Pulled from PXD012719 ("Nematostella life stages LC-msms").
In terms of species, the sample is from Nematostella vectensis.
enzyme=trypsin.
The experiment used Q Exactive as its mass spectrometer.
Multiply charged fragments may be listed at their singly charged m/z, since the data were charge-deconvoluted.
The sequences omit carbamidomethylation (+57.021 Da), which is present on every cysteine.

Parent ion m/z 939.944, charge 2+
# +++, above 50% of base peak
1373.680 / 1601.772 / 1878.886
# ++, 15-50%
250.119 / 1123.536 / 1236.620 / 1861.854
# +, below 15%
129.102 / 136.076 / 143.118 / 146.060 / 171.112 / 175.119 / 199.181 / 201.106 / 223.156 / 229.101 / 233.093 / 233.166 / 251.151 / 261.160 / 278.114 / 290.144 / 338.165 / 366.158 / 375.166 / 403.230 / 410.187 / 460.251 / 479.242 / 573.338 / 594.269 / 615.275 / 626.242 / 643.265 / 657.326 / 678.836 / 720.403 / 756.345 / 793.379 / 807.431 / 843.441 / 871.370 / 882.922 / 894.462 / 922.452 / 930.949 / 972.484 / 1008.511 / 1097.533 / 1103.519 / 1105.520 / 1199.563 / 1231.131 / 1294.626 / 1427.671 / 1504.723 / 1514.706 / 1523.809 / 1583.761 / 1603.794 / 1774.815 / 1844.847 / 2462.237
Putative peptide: NYPMHLDNSSFLGLDR (99%)
Chemical formula: C82H123N23O26S | Monoisotopic mass: 1877.8730 Da | Backbone bonds with an ion: 15 of 15 | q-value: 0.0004 | From protein: Protein DD3-3 (NEMVEDRAFT_v1g100529, A7S197) | Protein positions: 476-491 | Order taken from the database: none
Labelled peaks: imm. Y at 136.076; internal-LG-CO at 143.118; internal-LG at 171.112; y1 at 175.119; internal-PM-CO at 201.106; internal-HL-CO at 223.156; internal-PM at 229.101; internal-FL-CO at 233.166; a2 at 250.119; internal-HL at 251.151; internal-FL at 261.160; b2 at 278.114; y2 at 290.144; internal-PMH at 366.158; b3 at 375.166; y3 at 403.230; y4 at 460.251; internal-PMHL at 479.242; y5 at 573.338; internal-PMHLD at 594.269; b5-NH3 at 626.242; b5 at 643.265; y12-NH3++ at 678.836; y6 at 720.403; b6 at 756.345; y7 at 807.431; b7 at 871.370; y15++ at 882.922; y8 at 894.462; y9 at 1008.511; y10-H2O at 1105.520; y10 at 1123.536; y11 at 1236.620; y12 at 1373.680; y13 at 1504.723; y14-H2O at 1583.761; y14 at 1601.772; parent at 1878.886